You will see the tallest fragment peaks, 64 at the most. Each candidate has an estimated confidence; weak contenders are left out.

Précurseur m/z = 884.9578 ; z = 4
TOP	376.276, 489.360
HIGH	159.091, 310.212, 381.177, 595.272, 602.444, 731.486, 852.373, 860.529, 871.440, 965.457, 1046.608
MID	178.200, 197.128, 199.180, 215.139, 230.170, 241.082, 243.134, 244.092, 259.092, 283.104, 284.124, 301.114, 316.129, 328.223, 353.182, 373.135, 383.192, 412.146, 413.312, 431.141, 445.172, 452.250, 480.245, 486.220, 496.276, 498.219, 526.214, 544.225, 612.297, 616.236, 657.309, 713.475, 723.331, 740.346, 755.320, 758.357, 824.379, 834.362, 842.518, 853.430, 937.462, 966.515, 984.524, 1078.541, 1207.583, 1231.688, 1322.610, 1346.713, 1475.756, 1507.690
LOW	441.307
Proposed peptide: LTIIGEEDLPPGEVDQELIEDGQWEEILK(+229.16) [secure]
Molecular formula: C155[13C]4H251N34[15N]O55
Mass error: -0.1 ppm
Intensity explained: 74%
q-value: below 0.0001
From protein: 3'(2'),5'-bisphosphate nucleotidase 1 (Bpnt1, Q9Z0S1)
Taxon: Mus musculus
Residues whose order the peaks leave open: L1-T2, G5-D8, P10-I19, G22-Q23
Explained peaks: 376.276 is y1 | 489.360 is y2 | 602.444 is y3 | 731.486 is y4 | 860.529 is y5 | 1046.608 is y6 | 1231.688 is y8 | 1346.713 is y9 | 1475.756 is y10 | 215.139 is b2 | 328.223 is b3 | 441.307 is b4 | 871.440 is b8 | 984.524 is b9 | 713.475 is y4-H2O | 842.518 is y5-H2O | 197.128 is b2-H2O | 310.212 is b3-H2O | 853.430 is b8-H2O | 966.515 is b9-H2O | 413.312 is a4 | 241.082 is internal EE-H2O | 243.134 is internal EL | 244.092 is internal DQ | 259.092 is internal EE | 284.124 is internal PGE | 301.114 is internal DGQ | 316.129 is internal WE | 373.135 is internal DQE | 381.177 is internal PPGE | 383.192 is internal PGEV | 431.141 is internal GEED | 445.172 is internal WEE | 480.245 is internal PPGEV | 486.220 is internal DQEL | 498.219 is internal PGEVD | 595.272 is internal PPGEVD | 159.091 is imm. W | 230.170 is tag ion

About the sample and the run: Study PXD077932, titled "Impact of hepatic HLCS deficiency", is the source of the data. Species of origin: Mus musculus. Digestion was done with trypsin. The instrument in this experiment was Orbitrap Fusion Lumos; ions were fragmented by HCD.